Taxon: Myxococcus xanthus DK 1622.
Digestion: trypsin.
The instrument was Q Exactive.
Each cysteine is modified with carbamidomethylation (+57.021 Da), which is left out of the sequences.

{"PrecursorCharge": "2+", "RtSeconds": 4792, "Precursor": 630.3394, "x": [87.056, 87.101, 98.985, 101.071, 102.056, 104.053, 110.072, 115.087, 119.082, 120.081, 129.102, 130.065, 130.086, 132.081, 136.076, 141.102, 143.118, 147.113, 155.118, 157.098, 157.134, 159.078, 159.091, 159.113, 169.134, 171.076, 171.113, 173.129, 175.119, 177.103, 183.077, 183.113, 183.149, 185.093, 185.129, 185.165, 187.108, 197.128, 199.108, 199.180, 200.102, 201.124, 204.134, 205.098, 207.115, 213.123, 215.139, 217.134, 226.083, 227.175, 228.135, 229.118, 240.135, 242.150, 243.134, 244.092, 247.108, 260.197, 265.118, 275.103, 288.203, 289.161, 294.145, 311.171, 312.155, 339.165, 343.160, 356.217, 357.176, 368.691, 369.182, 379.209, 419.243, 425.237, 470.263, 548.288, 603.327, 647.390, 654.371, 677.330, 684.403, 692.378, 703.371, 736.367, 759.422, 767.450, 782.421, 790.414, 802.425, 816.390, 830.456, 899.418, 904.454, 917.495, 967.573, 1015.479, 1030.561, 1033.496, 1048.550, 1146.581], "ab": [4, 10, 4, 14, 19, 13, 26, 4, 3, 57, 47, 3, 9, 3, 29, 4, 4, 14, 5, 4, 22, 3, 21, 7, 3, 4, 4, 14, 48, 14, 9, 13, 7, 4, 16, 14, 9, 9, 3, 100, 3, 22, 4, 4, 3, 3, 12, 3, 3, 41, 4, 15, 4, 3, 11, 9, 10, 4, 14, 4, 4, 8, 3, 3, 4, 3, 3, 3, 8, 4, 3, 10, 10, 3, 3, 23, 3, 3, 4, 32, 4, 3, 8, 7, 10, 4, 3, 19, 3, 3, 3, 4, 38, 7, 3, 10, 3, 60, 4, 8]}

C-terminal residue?
Arginine, R.

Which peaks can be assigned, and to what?
mz,ion
175.119,y1 +R
288.203,y2 +I
419.243,y3 +M
548.288,y4 +E
677.330,y5 +E
339.165,y5++
790.414,y6 +L
904.454,y7 +N
1033.496,y8 +E
1146.581,y9 +L
227.175,b2 +LL
356.217,b3 +E
470.263,b4 +N
1015.479,y8-H2O
199.180,a2
357.176,LEN internal
87.056,Imm-N
102.056,Imm-E
104.053,Imm-M

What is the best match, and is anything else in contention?
1. LLENLEEMIR (prob. 99%)

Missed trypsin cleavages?
There are none.

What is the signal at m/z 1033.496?
The peak at m/z 1033.496 belongs to y8, i.e. the last 8 residues (ENLEEMIR), charge 1+.

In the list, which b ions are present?
b2, b3 and b4.